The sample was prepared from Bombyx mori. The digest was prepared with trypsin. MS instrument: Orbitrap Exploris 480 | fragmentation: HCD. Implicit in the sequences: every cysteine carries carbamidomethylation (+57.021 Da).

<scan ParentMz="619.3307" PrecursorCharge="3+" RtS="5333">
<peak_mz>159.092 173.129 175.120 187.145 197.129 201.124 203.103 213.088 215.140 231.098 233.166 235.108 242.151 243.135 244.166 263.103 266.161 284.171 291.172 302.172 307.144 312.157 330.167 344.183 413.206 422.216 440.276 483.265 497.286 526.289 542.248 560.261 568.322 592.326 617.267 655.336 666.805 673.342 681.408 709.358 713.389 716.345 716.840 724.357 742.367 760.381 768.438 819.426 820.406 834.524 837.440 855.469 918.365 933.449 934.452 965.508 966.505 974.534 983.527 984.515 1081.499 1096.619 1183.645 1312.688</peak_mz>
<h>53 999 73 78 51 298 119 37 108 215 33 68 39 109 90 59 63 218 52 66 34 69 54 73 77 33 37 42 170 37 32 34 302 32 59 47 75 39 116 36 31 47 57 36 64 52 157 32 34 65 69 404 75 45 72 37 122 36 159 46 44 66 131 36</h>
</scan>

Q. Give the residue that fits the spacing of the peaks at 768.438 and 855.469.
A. The gap is 87.031, which matches serine (S), residue mass 87.032.

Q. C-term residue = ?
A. Lysine (K).

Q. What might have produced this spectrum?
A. SLTELESLQSSIAGGVHK
Confidence: very strong

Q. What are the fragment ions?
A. 173.129 a2 | 187.145 LT-CO internal | 197.129 LT-H2O internal | 201.124 b2 | 203.103 TE-CO internal | 213.088 TE-H2O internal | 215.140 LT internal | 231.098 TE internal | 242.151 LQ internal | 243.135 EL internal | 266.161 y2-H2O | 284.171 y2 | 302.172 b3 | 312.157 LES-H2O internal | 330.167 LES internal | 344.183 LTE internal | 413.206 b4-H2O | 483.265 y10-H2O++ | 497.286 y5 | 526.289 b5-H2O | 568.322 y6 | 592.326 y12++ | 655.336 b6-H2O | 673.342 b6 | 681.408 y7 | 713.389 y14++ | 742.367 b7-H2O | 760.381 b7 | 768.438 y8 | 819.426 y16-H2O++ | 855.469 y9 | 966.505 y10-NH3 | 983.527 y10 | 1096.619 y11 | 1183.645 y12 | 1312.688 y13

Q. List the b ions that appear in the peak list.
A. b2, b3, b6 and b7.

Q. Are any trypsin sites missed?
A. No missed cleavages.

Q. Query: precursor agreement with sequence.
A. The theoretical m/z is 619.3302, which gives an error of +0.8 ppm.

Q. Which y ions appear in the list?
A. y2, y5, y6, y7, y8, y9, y10, y11, y12, y13 and y14.